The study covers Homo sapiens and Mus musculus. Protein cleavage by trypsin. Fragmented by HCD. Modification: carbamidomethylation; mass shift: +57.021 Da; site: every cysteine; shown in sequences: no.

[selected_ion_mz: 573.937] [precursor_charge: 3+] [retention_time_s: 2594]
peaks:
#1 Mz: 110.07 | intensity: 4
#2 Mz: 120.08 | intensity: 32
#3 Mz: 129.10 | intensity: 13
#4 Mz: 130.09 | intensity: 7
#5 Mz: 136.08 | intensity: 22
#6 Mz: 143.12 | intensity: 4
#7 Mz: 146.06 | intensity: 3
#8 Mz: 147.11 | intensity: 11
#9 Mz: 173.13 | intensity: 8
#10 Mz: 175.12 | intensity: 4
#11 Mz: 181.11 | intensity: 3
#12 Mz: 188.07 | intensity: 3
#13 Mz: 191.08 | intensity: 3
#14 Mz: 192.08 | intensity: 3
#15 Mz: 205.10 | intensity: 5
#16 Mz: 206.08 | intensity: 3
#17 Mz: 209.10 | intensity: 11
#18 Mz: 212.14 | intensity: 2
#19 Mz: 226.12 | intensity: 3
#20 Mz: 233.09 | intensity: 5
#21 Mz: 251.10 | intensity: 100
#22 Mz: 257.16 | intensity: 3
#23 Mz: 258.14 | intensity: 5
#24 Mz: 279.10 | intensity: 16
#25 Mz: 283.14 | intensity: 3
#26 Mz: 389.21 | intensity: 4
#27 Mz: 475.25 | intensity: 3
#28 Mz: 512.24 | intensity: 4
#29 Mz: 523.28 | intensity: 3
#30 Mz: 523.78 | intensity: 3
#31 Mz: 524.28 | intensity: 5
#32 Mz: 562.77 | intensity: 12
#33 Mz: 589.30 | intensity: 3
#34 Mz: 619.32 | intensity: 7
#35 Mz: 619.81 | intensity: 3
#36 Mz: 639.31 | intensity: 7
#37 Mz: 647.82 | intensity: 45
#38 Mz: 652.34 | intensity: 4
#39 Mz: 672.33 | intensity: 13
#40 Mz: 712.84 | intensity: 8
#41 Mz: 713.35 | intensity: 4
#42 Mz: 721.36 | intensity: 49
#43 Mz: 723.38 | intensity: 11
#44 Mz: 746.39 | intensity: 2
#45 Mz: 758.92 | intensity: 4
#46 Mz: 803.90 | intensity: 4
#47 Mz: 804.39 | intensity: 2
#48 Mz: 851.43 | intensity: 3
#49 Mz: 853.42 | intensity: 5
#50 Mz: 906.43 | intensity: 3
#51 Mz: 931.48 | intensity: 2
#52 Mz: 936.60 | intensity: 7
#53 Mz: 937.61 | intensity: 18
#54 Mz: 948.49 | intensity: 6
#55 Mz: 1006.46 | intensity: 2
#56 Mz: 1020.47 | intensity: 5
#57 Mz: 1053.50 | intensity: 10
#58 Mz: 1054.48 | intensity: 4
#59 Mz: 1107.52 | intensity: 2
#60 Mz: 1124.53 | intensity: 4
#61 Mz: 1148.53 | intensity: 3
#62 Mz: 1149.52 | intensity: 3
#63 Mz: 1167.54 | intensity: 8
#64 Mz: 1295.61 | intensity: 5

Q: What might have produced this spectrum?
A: {"DYFGLTYRDAENQK": 0.99}

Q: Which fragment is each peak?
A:
  120.08 Imm-F
  129.10 y1-H2O
  130.09 y1-NH3
  136.08 Imm-Y
  147.11 y1
  205.10 internal FG
  251.10 a2
  257.16 y2-H2O
  258.14 y2-NH3
  279.10 b2
  389.21 y3
  512.24 y8^2+
  562.77 y9^2+
  589.30 y5
  619.32 y10^2+
  639.31 y11-NH3^2+
  647.82 y11^2+
  712.84 y12-NH3^2+
  721.36 y12^2+
  1006.46 y8-NH3
  1107.52 y9-NH3
  1124.53 y9
Probably co-isolated: KWEDLPPQAQSYVR (3+), giving y1 175.12, y4 524.28, y5 652.34, b5 672.33, y6 723.38, y7 851.43, y8 948.49